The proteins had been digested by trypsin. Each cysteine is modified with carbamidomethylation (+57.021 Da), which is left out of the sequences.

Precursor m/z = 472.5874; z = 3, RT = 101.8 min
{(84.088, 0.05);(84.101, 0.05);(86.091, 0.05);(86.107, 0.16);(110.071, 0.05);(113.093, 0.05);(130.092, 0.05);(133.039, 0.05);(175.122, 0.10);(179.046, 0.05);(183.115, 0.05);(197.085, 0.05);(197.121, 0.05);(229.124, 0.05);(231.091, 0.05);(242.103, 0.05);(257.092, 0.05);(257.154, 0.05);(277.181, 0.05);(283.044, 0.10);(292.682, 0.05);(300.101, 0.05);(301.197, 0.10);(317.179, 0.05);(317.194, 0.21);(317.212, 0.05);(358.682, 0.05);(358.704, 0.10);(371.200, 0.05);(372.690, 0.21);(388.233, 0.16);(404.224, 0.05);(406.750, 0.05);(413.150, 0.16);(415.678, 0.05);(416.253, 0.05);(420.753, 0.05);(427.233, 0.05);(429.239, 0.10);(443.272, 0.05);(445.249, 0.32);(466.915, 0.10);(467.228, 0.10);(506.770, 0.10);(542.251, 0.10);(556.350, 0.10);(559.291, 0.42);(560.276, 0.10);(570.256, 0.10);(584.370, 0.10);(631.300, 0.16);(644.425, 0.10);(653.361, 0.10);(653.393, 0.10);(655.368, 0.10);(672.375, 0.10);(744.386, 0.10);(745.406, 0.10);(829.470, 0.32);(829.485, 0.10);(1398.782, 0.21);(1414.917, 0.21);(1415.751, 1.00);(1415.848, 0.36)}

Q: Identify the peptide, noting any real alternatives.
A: KRGEICINGAAAR [confident]

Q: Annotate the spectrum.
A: 175.12 (y1), 229.12 (y2-NH3), 292.68 (b5++), 317.19 (y3), 371.20 (y4-NH3), 372.69 (b6++), 388.23 (y4), 429.24 (b7++), 445.25 (y5), 466.92 (precursor-NH3+++), 542.25 (y6-NH3), 559.29 (y6), 584.37 (b5), 655.37 (y7-NH3), 672.38 (y7), 744.39 (b6), 1415.75 (precursor)

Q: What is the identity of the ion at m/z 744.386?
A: m/z 744.386 represents b6, namely the first 6 residues (KRGEIC), charge 1+.

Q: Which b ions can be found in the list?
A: b5, b6 and b7.

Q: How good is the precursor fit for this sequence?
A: Compared with the calculated m/z (472.5894), the error amounts to -4.2 ppm.

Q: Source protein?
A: Aspartate 1-decarboxylase (panD, A0A7K1NZQ8, Helicobacter pylori), residues 64 to 76.